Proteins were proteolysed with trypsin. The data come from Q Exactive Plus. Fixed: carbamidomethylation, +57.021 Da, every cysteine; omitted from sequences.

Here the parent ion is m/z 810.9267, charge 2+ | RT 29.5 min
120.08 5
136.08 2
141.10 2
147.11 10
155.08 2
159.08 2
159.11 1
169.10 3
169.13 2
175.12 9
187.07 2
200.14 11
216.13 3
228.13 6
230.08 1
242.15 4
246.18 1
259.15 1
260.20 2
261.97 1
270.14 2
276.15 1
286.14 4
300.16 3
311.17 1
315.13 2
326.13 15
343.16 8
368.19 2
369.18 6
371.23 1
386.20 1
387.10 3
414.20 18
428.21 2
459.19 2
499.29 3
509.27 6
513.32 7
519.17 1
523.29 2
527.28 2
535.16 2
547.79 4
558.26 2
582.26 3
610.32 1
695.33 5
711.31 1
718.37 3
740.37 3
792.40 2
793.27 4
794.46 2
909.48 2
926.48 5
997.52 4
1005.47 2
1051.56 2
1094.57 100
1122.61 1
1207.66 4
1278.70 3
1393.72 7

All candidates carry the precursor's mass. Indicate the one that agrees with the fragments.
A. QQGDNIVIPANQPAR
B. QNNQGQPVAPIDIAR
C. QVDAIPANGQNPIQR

Pick C, QVDAIPANGQNPIQR.

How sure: 99%
Assigned peaks:
175.12  y1
513.32  y4
926.48  y8
997.52  y9
1094.57  y10
547.79  y10++
1207.66  y11
1278.70  y12
1393.72  y13
228.13  b2
343.16  b3
414.20  b4
527.28  b5
326.13  b3-NH3
509.27  b5-H2O
200.14  a2
386.20  a4
499.29  a5
141.10  internal-PA-CO
159.08  internal-DA-CO
169.10  internal-PA
187.07  internal-DA
242.15  internal-IQ
286.14  internal-VDA
300.16  internal-DAI
582.26  internal-PANGQN